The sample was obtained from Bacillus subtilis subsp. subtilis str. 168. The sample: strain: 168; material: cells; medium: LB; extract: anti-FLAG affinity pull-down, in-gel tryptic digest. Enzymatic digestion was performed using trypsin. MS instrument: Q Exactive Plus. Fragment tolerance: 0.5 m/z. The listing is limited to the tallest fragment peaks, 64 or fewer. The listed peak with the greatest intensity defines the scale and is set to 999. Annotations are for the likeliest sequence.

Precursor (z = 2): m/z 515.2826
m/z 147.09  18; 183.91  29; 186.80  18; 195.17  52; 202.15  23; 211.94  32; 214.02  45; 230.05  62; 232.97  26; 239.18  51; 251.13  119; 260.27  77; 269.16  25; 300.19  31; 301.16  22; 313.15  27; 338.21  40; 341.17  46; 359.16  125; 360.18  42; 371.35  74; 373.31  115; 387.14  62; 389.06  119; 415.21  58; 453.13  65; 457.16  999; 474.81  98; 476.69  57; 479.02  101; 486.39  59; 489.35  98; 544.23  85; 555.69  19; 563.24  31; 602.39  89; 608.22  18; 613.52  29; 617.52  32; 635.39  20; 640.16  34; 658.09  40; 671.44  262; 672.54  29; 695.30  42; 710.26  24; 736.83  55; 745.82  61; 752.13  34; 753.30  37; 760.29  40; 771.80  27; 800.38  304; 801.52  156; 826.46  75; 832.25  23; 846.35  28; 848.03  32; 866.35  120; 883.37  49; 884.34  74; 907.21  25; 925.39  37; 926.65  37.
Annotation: 147.09: y1, 202.15: a2, 230.05: b2, 260.27: y2, 341.17: b3-H2O, 359.16: b3, 360.18: b3 isotope, 373.31: y3, 486.39: y4, 544.23: b5, 671.44: y6, 672.54: y6 isotope, 753.30: b7-NH3, 800.38: y7, 801.52: y7 isotope
Call: NDEGQLLLK - 99%
Modified residues: none
Elemental formula: C44H76N12O16
Matched intensity: 30%
Protein match: Membrane-bound protein LytA (lytA, Q02112)
Measured neutral mass: 1028.551 Da
Order not shown by the fragments: N1-D2, G4-Q5